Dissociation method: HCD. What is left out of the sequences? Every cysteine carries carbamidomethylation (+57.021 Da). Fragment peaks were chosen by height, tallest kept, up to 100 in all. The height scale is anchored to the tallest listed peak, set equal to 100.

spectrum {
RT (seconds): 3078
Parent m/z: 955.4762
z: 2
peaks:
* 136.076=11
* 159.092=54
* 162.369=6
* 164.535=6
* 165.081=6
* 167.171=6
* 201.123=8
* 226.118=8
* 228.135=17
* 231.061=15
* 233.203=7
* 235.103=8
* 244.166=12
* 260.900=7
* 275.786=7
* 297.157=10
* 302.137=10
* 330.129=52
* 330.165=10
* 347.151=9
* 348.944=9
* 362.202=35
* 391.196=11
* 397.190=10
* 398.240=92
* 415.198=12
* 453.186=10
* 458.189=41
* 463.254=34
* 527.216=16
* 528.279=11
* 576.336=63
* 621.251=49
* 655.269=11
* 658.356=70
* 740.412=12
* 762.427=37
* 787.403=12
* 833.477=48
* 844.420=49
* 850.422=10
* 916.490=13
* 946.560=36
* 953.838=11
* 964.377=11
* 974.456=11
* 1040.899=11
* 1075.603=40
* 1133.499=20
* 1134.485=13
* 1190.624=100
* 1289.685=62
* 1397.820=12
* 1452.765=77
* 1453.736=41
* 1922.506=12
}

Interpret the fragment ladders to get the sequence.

For the precursor at m/z 955.4762 in charge state 2+, the neutral mass is 1908.938 Da.

y series read C-terminus first; origin at water plus a proton (19.018):
y? 362.202: +343.184 = a gap (residues unknown)
y? 463.254: +101.052 = T
y? 576.336: +113.082 = L/I
y? 762.427: +186.091 = perhaps W, or S + V (order unknown)
y? 833.477: +71.050 = A
y? 946.560: +113.083 = L/I
y? 1075.603: +129.043 = E
y? 1190.624: +115.021 = D
y? 1289.685: +99.061 = V
y? 1452.765: +163.080 = Y
The gap from the last y ion to the whole peptide (MH+) is 457.18, which corresponds to a gap (residues unknown)

b ladder from the N-terminus, baseline proton = 1.007:
b2 231.061: +230.054 = perhaps D + D
b3 330.129: +99.068 = V
b4 458.189: +128.060 = Q
b5 621.251: +163.062 = Y
b? 964.377: +343.126 = a gap (residues unknown)

Result: {230.054}VQYVDELA{186.091}LT{343.184}, incomplete where a mass is shown. L is written for L/I.

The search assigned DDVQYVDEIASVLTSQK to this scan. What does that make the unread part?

230.054 Da is DD, whose residues add up to 230.054.
186.091 Da is SV, whose residues add up to 186.100.
343.184 Da is SQK, whose residues add up to 343.186.
Whole peptide: calculated 1908.932 Da, measured 1908.938.

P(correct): 99%
What each peak is: 362.202 = y3+; 463.254 = y4+; 576.336 = y5+; 762.427 = y7+; 833.477 = y8+; 946.560 = y9+; 1075.603 = y10+; 1190.624 = y11+; 1289.685 = y12+; 1452.765 = y13+; 231.061 = b2+; 330.129 = b3+; 458.189 = b4+; 621.251 = b5+; 964.377 = b8+; 302.137 = a3+; 228.135 = int(VQ); 391.196 = int(VQY); 136.076 = imm. Y